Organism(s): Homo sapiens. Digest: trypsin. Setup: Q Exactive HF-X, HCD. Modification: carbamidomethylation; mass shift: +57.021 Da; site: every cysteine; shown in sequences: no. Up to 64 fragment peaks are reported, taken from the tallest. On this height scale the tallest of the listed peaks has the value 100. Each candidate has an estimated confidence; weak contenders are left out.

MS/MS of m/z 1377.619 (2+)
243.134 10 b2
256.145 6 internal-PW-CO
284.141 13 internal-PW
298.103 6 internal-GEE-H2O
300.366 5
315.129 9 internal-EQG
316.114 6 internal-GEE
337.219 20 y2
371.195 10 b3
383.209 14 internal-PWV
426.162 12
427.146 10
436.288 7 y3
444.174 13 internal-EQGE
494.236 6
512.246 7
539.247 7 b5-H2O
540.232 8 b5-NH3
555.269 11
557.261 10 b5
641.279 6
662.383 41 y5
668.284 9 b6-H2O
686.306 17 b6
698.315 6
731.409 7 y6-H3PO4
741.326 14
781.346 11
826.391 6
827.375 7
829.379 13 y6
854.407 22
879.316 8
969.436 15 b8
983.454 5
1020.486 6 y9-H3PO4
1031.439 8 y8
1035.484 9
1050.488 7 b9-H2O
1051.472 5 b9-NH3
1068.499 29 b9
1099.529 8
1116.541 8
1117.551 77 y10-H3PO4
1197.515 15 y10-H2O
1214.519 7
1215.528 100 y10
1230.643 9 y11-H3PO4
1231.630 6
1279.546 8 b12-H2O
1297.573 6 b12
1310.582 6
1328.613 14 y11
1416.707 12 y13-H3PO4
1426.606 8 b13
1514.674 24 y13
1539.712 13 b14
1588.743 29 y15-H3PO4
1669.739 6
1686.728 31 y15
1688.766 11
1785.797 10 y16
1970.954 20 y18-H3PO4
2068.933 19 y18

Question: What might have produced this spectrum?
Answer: LEQGEEPWVGDGEIPSSDS(+79.97)PEVWK(+4.03) (99%)